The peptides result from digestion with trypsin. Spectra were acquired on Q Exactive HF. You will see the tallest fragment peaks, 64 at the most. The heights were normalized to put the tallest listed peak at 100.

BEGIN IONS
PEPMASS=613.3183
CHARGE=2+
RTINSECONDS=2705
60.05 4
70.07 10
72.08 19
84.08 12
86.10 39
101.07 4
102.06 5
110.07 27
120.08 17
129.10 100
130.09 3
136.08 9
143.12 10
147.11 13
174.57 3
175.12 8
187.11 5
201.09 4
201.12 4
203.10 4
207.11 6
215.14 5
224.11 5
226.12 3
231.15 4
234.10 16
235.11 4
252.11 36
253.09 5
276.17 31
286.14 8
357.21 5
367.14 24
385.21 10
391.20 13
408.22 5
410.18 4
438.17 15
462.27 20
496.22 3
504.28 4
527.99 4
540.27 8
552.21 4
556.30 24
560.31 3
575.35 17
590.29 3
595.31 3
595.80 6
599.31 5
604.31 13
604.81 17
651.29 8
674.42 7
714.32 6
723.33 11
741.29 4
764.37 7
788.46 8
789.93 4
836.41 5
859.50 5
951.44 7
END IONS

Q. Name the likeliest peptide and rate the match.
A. GGHDANVLSSLR
Match probability: 99%
Other contenders: none in contention

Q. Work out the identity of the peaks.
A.
y(1): 175.12
y(4): 462.27
y(5): 575.35
y(6): 674.42
y(7): 788.46
y(8): 859.50
y(10)^2: 556.30
b(3): 252.11
b(4): 367.14
b(5): 438.17
b(6): 552.21
b(7): 651.29
b(8): 764.37
b(3)-18: 234.10
a(3): 224.11
a(5): 410.18
parent-18^2: 604.31
parent-17^2: 604.81
internal-LS: 201.12
internal-HD: 253.09
S immonium: 60.05
V immonium: 72.08
L/I immonium: 86.10
H immonium: 110.07

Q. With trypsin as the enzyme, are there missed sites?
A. No site was missed.